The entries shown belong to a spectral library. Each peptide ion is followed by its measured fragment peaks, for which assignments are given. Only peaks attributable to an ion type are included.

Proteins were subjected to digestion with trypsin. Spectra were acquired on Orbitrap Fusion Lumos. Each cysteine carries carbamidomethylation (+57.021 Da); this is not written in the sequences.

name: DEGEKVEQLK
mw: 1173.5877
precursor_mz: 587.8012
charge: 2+
masses: [129.102, 130.086, 147.113, 187.071, 217.082, 245.077, 260.197, 302.098, 357.178, 370.246, 371.232, 372.735, 388.256, 431.143, 499.287, 517.299, 598.354, 616.367, 640.294, 658.305, 744.461, 787.350, 855.492, 873.506, 897.398, 915.408, 930.523, 1028.484, 1041.558, 1059.570]
heights: [4197, 1420, 3030, 604, 3179, 2627, 1611, 1517, 699, 680, 520, 851, 679, 620, 643, 2130, 551, 3589, 978, 1355, 3508, 1757, 713, 691, 593, 2490, 10000, 508, 3064, 3330]
annotation: ["y1-H2O", "y1-NH3", "y1", "internal EG", "a2", "b2", "y2", "b3", "internal VEQ", "y3-H2O", "y3-NH3", "y6^2", "y3", "b4", "y4-H2O", "y4", "y5-H2O", "y5", "b6-H2O", "b6", "y6", "b7", "y7-H2O", "y7", "b8-H2O", "b8", "y8", "b9", "y9-H2O", "y9"]
Confidence: 99%

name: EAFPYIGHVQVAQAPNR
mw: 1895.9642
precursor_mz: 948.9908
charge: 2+
masses: [173.092, 175.119, 195.088, 201.087, 233.129, 261.123, 294.155, 308.172, 330.146, 348.156, 369.188, 374.208, 386.215, 422.216, 431.228, 457.251, 560.304, 568.290, 585.312, 656.347, 667.356, 755.415, 775.415, 866.452, 883.471, 965.519, 982.547, 1119.607, 1142.561, 1159.599, 1176.622, 1289.704, 1452.769, 1549.823]
heights: [444, 433, 592, 1318, 2235, 2015, 429, 377, 299, 452, 859, 457, 977, 452, 305, 997, 541, 1083, 559, 2159, 602, 1680, 1334, 786, 5454, 437, 5166, 2988, 320, 574, 10000, 3579, 2281, 4509]
annotation: ["a2", "y1", "internal GH", "b2", "internal PY-CO", "internal PY", "internal GHV", "internal IGH", "b3-H2O", "b3", "y3-NH3", "internal PYI", "y3", "internal GHVQ", "internal PYIG", "y4", "y10^2", "internal PYIGH", "y5", "y6", "internal PYIGHV", "y7", "y14^2", "y8-NH3", "y8", "y9-NH3", "y9", "y10", "b10", "y11-NH3", "y11", "y12", "y13", "y14"]
Confidence: 99%